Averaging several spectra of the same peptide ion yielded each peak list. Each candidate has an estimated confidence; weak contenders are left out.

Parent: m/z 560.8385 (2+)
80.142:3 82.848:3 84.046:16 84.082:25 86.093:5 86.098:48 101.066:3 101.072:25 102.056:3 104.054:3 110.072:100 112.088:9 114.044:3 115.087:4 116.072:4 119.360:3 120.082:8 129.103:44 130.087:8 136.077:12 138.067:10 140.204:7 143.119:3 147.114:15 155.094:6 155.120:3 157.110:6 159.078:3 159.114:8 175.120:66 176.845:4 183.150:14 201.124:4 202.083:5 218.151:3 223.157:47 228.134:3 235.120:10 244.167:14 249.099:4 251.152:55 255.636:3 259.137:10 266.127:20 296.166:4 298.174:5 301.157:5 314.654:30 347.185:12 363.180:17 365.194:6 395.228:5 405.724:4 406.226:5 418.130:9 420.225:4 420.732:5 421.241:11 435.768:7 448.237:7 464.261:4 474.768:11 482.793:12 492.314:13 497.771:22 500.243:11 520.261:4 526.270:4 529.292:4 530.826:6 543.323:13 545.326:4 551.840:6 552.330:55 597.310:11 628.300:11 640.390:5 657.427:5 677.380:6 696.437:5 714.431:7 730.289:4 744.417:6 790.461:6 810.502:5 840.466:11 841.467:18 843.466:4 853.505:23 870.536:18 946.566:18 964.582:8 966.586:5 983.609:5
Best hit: HLNVNVLRR (99%)
Theoretical neutral mass: 1119.6625 Da; Explained intensity: 46%; Bonds covered: 7 of 8; Protein: Autonomous glycyl radical cofactor (grcA, P68066); Location: 72-80
What each peak is: 86.098 = imm L/I; 110.072 = imm H; 112.088 = imm R-NH3; 157.110 = y1-H2O; 175.120 = y1; 223.157 = a2; 228.134 = int(LN); 251.152 = b2; 347.185 = b3-H2O; 365.194 = b3; 435.768 = y7^2; 464.261 = b4; 492.314 = y8^2; 551.840 = p-H2O^2; 552.330 = p-NH3^2; 640.390 = y5-NH3; 657.427 = y5; 677.380 = b6; 790.461 = b7; 853.505 = y7-NH3; 870.536 = y7; 946.566 = b8; 966.586 = y8-NH3; 983.609 = y8

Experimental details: Sample organism: Escherichia coli. Fragmentation | HCD.